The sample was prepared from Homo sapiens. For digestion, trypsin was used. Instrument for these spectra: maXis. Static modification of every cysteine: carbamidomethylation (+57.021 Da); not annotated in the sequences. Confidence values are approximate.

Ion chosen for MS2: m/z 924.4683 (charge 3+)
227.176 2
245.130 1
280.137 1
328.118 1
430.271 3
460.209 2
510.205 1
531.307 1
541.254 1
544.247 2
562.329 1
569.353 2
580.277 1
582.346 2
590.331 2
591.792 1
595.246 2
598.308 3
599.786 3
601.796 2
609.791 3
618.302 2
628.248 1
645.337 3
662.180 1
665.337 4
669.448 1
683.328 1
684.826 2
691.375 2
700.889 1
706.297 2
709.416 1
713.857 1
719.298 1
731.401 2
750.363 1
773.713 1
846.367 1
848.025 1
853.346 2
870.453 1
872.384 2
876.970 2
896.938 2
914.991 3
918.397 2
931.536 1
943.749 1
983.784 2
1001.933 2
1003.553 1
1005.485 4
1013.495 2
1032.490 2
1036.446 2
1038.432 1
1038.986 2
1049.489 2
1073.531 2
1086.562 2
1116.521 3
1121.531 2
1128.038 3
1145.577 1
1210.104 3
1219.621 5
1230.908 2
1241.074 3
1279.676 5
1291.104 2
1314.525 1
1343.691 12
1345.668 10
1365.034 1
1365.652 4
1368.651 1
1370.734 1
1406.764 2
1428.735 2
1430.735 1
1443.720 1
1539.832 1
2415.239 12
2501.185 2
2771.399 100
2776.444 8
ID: no confident match
Neutral mass: 2770.383 Da